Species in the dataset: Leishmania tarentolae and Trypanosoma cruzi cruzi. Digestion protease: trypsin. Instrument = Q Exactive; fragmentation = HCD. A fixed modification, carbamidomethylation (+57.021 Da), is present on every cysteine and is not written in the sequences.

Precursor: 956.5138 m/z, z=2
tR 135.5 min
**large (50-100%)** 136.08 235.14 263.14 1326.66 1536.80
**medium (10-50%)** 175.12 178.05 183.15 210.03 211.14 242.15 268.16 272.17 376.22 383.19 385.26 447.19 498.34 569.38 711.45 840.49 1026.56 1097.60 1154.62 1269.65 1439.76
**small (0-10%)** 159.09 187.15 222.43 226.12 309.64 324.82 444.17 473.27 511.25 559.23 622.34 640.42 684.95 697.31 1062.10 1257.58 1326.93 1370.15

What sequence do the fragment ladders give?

For precursor m/z 956.5138 and charge 2+: neutral mass 1911.013 Da.

The y-ion series, read from the C-terminus, with a start of 19.018 (water plus a proton):
y1 175.12: +156.10 = R
y2 272.17: +97.05 = P
y3 385.26: +113.09 = L/I
y4 498.34: +113.08 = L/I
y5 569.38: +71.04 = A
y6 640.42: +71.04 = A
y7 711.45: +71.03 = A
y8 840.49: +129.04 = E
y 1026.56: +186.07 = a gap (could be W, or A + D, or E + G, in either order)
y 1097.60: +71.04 = A
y 1154.62: +57.02 = G
y 1269.65: +115.03 = D
y 1326.66: +57.01 = G
y 1439.76: +113.10 = L/I
y 1536.80: +97.04 = P
From the last y ion up to MH+: 375.22 = an unassigned stretch

b ladder, starting at 1.007 for a proton, read from the N-terminus:
b2 263.14: +262.13 = a gap (could be V + Y, in either order)
b3 376.22: +113.08 = L/I
b4 473.27: +97.05 = P

These singly charged ions give only part of the sequence: <262.13>LPLGDGA<186.07>EAAALLPR. L is written for L/I.

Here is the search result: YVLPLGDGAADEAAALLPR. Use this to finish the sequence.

The gap of 262.13 is YV, calculated 262.132.
The gap of 186.07 is AD, calculated 186.064.
Total: 1911.010 Da calculated, 1911.013 Da from the precursor.

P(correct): 0.99
Fragment assignments:
- 175.12: y1
- 272.17: y2
- 385.26: y3
- 498.34: y4
- 569.38: y5
- 640.42: y6
- 711.45: y7
- 840.49: y8
- 1026.56: y10
- 1097.60: y11
- 1154.62: y12
- 1269.65: y13
- 1326.66: y14
- 1439.76: y15
- 1536.80: y16
- 263.14: b2
- 376.22: b3
- 473.27: b4
- 235.14: a2
- 183.15: internal LP-CO
- 211.14: internal LP
- 268.16: internal PLG
- 383.19: internal PLGD
- 511.25: internal PLGDGA
- 136.08: immonium Y